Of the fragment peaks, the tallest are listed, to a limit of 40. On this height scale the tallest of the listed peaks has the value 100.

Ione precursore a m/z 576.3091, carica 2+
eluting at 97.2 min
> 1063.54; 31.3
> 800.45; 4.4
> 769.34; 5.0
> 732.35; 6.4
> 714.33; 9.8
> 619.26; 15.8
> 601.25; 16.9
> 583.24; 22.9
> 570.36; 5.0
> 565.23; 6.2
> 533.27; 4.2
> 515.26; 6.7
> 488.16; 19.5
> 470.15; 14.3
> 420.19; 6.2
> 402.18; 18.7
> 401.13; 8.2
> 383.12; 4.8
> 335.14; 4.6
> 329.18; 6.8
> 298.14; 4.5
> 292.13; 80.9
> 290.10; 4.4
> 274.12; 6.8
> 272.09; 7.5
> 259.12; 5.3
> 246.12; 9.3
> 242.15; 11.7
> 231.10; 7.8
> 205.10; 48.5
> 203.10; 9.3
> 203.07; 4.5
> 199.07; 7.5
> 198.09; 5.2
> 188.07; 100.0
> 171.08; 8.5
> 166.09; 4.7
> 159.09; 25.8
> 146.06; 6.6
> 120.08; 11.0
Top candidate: TETQVKIWF (70%); else QITLIQYSW (5%)
The evidence is split between these peptides.
Peaks accounted for for the leading candidate: 120.08 is immonium F, 159.09 is immonium W, 166.09 is y1, 203.10 is a2, 231.10 is b2, 800.45 is b7

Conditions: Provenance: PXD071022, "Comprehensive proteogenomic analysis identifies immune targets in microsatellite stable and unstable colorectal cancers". Organism(s): Homo sapiens. Frozen tumour tissue was homogenised and lysed in CHAPS. MHC I complexes were immunoprecipitated with W6/32, eluted with acid and peptides desalted on C18 stage tips. Runs used a nanoLC Aurora 25 cm C18 column with a 106 min gradient on an Orbitrap Ascend in DDA mode. No protease was used to prepare these peptides. Which instrument? Orbitrap Ascend.